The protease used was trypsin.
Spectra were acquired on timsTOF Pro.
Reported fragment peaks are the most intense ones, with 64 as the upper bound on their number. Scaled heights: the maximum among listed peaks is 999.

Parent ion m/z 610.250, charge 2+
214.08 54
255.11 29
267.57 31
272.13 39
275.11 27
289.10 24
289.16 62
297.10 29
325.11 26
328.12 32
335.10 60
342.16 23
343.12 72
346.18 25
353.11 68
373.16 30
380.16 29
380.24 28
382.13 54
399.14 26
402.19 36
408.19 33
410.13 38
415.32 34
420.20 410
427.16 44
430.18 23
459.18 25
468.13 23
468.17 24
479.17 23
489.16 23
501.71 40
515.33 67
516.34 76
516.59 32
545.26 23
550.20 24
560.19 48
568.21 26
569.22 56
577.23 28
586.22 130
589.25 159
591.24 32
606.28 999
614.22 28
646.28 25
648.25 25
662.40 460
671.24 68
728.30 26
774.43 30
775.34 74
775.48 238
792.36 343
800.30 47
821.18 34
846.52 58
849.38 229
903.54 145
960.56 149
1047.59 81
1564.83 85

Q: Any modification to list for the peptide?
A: Yes. To report: cyclisation to pyroglutamate on the N-terminus.

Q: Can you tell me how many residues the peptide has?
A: The peptide is 10 residues long.

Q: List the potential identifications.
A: (-17.03)-QDGSGWWMNR
Probability: 0.99
Other candidates: none

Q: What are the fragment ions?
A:
606.28	y4
420.20	y3
792.36	y5
849.38	y6
589.25	y4-NH3
586.22	a6
775.34	y5-NH3
353.11	b4-H2O
289.16	y2
800.30	b7
272.13	y2-NH3
410.13	b5-H2O
402.19	y3-H2O
373.16	internal-WW
614.22	b6
430.18	internal-GWW
Probably mixed in: GDSGGALFLLNR, charge 2, m/z 610.32; its peaks: y4 515.33, y5 662.40, y6 775.48, y8 903.54, y9 960.56, y10 1047.59